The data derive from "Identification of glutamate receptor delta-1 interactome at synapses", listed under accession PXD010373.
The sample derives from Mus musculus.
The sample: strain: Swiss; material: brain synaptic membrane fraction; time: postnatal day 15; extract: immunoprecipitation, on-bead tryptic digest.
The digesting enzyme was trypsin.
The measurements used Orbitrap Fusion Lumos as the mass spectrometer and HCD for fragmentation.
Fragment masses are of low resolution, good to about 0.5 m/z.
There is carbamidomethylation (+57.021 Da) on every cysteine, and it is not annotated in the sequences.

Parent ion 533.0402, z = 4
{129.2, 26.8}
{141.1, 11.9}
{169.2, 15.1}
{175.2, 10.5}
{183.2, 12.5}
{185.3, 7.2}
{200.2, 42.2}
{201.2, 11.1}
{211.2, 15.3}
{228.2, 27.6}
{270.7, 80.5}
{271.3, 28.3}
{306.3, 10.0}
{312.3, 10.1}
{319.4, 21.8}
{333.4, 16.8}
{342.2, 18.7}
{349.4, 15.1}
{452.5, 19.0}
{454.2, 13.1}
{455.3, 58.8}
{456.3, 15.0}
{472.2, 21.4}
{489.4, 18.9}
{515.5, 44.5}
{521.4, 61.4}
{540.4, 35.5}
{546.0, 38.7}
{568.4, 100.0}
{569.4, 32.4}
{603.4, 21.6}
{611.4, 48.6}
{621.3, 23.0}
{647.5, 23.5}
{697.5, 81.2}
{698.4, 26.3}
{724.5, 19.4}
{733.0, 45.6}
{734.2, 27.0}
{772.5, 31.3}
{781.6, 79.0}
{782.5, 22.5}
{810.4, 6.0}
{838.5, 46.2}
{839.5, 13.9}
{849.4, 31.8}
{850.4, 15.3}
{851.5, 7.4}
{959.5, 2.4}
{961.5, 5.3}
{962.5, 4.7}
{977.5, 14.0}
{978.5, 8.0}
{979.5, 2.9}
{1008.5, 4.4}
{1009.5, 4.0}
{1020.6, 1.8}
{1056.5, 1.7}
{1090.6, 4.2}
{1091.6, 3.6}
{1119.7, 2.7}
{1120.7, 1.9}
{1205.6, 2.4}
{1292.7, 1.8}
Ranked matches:
#1 IRQGLPATSDIKDIDSLMR - near certain
Modified residues: none; Elemental formula: C90H157N27O30S; Theoretical neutral mass: 2128.1310 Da; Matched intensity: 51%; Bond coverage: 13 of 18; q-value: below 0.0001; Protein match: Phospholipid-transporting ATPase IA (Atp8a1, P70704); Taxon: Mus musculus
What each peak is: 175.2 is y1, 228.2 is b4++, 306.3 is y2, 333.4 is b6++, 455.3 is b4, 456.3 is b4 13C, 489.4 is y8++, 521.4 is y14+++, 546.0 is y9++, 568.4 is b5, 569.4 is b5 13C, 603.4 is y10++, 621.3 is y5, 697.5 is y12++, 733.0 is y13++, 772.5 is y14-H2O++, 781.6 is y14++, 849.4 is y7, 850.4 is y7 13C, 959.5 is y8-H2O, 977.5 is y8, 978.5 is y8 13C, 1008.5 is y18++, 1090.6 is y9, 1091.6 is y9 13C, 1205.6 is y10, 1292.7 is y11